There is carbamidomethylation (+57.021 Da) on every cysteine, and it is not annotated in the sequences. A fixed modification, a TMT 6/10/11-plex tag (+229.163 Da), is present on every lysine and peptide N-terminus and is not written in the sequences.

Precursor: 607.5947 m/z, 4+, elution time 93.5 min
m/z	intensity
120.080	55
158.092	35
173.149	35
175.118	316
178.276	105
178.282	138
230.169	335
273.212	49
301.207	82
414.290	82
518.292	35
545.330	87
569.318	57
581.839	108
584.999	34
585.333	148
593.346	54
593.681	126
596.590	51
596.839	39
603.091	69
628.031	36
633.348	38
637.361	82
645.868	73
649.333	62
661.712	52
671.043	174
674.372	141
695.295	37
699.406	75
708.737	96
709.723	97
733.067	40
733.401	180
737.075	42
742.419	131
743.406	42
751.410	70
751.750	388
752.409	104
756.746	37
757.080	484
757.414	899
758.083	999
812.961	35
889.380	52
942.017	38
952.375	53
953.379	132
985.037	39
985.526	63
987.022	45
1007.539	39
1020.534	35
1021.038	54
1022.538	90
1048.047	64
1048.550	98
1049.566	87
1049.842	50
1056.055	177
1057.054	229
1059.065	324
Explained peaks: 175.118 is y1, 518.292 is y4, 649.333 is y5, 569.318 is y7(2+), 633.348 is y8(2+), 585.333 is y10(3+), 942.017 is y11(2+), 1007.539 is y12(2+), 709.723 is y13(3+), 301.207 is b1, 414.290 is b2, 545.330 is b3, 674.372 is b4, 581.839 is b6(2+), 645.868 is b7(2+), 593.681 is b9(3+), 637.361 is b10(3+), 671.043 is b11(3+), 708.737 is b12(3+), 751.750 is b13(3+), 158.092 is y1-NH3, 273.212 is a1, 603.091 is prec-H2O(4+), 230.169 is intact tag
Top hit: ALMEMKQMKMTLER - 99%
Chemical formula: C96[13C]12H190N23[15N]3O27S4 | Intensity explained: 34% | Backbone bonds with an ion: 11 of 13 | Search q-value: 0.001 | Residues whose order the peaks leave open: M5-K6, M8-K9

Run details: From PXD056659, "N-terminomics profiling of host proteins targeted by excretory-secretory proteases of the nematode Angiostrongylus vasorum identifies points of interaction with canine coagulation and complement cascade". Species listed for the study: Canis lupus familiaris and Angiostrongylus vasorum. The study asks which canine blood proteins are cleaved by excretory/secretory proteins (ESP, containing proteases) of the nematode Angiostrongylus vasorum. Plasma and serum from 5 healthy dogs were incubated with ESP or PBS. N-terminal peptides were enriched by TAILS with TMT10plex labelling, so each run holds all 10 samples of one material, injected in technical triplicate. Sample details: material: plasma (citrate); health: healthy; tmt channels: Angiostrongylus vasorum ESP-treated and PBS control, 5 dogs each; extract: post-polymer N-terminal peptides (TAILS). Digestion was done with trypsin. Mass spectrometer Orbitrap Fusion Lumos, fragmentation HCD.